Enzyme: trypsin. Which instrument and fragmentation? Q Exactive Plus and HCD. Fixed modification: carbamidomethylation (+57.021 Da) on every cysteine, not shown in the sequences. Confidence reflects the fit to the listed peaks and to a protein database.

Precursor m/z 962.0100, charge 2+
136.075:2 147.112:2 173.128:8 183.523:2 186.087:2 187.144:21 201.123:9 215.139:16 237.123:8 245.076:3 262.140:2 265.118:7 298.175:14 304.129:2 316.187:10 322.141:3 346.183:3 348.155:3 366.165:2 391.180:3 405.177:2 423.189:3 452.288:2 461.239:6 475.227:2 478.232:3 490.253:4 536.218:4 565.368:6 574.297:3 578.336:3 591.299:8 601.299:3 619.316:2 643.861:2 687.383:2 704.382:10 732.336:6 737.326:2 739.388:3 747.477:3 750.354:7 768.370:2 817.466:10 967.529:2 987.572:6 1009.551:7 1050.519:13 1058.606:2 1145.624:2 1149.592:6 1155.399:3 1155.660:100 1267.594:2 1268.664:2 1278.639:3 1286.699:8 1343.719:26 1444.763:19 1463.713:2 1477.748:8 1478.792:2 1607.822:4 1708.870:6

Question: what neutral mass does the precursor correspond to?
Taking the proton mass 1.00728 off the m/z and then multiplying by 2 gives 1922.005 Da.

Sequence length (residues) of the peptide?
The peptide is 18 residues long.

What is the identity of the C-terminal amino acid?
K, lysine.

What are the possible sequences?
  TITYTGMPAGILLTVEDK [high]

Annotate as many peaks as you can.
1155.66 y11, 1343.72 y13, 187.14 a2, 1444.76 y14, 215.14 b2, 298.18 b3-H2O, 704.38 y6, 316.19 b3, 817.47 y7, 591.30 y5, 237.12 int. TY-CO, 1286.70 y12, 265.12 int. TY, 750.35 b7-H2O, 987.57 y9, 461.24 b4-H2O, 1708.87 y16, 565.37 int. PAGILL, 490.25 y4, 1607.82 y15, 391.18 y3, 578.34 y11++, 245.08 int. ED, 322.14 int. YTG, 423.19 int. TYTG, 348.16 int. TYT-H2O, 262.14 y2, 1058.61 y10, 136.08 Imm-Y, 147.11 y1, 366.17 int. TYT, 304.13 int. YTG-H2O, 619.32 b6-H2O, 452.29 int. PAGIL, 768.37 b7, 643.86 y12++
Probable second peptide in the scan: SLEEGQEVSFEIVEGNR, charge 2, m/z 961.46; its peaks: 201.12 b2, 346.18 y3, 475.23 y4, 574.30 y5, 687.38 y6, 1050.52 y9, 1149.59 y10, 1278.64 y11, 1463.71 y13